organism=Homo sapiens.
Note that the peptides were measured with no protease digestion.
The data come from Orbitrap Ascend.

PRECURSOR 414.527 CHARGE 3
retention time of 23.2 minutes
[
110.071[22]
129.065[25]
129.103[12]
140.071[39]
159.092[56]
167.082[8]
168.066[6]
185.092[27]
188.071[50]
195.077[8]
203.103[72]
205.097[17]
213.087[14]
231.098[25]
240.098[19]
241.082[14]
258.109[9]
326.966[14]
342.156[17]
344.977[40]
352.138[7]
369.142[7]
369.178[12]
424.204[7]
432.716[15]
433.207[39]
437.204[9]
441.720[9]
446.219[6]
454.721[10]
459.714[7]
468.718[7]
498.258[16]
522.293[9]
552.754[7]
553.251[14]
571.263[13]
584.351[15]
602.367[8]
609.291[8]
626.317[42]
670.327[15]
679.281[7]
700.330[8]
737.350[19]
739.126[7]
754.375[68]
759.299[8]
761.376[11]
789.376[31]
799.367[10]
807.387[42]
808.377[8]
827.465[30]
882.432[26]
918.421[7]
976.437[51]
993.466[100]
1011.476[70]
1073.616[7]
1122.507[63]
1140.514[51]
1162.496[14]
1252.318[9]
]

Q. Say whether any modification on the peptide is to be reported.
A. No, nothing to report.

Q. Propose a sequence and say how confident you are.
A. TEEQQQRHW
Estimated confidence: 99%
Not ruled out: none

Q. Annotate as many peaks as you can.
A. 110.071 is immonium H, 159.092 is immonium W, 203.103 is a2, 205.097 is y1, 213.087 is b2-H2O, 231.098 is b2, 240.098 is internal-EQ-H2O, 258.109 is internal-EQ, 342.156 is y2, 369.178 is y5-NH3++, 433.207 is y6-NH3++, 441.720 is y6++, 498.258 is y3, 609.291 is y4-NH3, 626.317 is y4, 737.350 is y5-NH3, 754.375 is y5, 882.432 is y6, 993.466 is y7-H2O, 1011.476 is y7, 1122.507 is y8-H2O, 1140.514 is y8